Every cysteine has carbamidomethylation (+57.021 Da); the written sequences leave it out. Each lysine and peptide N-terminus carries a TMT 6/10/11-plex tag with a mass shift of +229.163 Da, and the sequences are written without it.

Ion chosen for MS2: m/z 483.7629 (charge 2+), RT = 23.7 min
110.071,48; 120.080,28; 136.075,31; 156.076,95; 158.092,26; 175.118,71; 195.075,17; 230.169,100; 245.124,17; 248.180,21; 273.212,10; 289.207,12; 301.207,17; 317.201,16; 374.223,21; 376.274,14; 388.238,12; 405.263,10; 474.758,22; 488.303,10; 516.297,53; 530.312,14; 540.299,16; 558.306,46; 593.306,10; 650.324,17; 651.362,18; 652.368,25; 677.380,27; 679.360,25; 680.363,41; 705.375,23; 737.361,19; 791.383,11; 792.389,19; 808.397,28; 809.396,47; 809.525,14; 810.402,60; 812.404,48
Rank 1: SGPSFSR (confidence 98%)
Modified residues: only the fixed ones | Molecular formula: C39[13C]4H68N11[15N]O13 | Matched intensity: 40% | Bonds covered: 5 of 6 | Protein match: Phosphatidylinositol 4-phosphate 5-kinase type-1 alpha (Pip5k1a, P70182) | Position in protein: 450-456 | Organism: Mus musculus | Measured neutral mass: 965.511 Da
Annotation:
110.071,48 = ?; 120.080,28 = imm F; 136.075,31 = ?; 156.076,95 = ?; 158.092,26 = y1-NH3+; 175.118,71 = y1+; 195.075,17 = ?; 230.169,100 = whole tag; 245.124,17 = y2-NH3+; 248.180,21 = ?; 273.212,10 = ?; 289.207,12 = a1+; 301.207,17 = ?; 317.201,16 = b1+; 374.223,21 = b2+; 376.274,14 = ?; 388.238,12 = ?; 405.263,10 = ?; 474.758,22 = prec-H2O++; 488.303,10 = ?; 516.297,53 = ?; 530.312,14 = a4+; 540.299,16 = b4-H2O+; 558.306,46 = b4+; 593.306,10 = y5+; 650.324,17 = y6+; 651.362,18 = ?; 652.368,25 = ?; 677.380,27 = a5+; 679.360,25 = ?; 680.363,41 = ?; 705.375,23 = b5+; 737.361,19 = ?; 791.383,11 = ?; 792.389,19 = ?; 808.397,28 = ?; 809.396,47 = ?; 809.525,14 = ?; 810.402,60 = ?; 812.404,48 = ?

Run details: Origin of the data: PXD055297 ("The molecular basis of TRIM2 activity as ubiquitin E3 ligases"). The study covers Homo sapiens and Mus musculus. Experimental condition: method: TMT isobaric labelling, high pH reversed-phase fractionation, nanoLC-MS/MS DDA; fraction: fraction 7. Enzyme used for proteolysis: trypsin. The fragmentation method was HCD.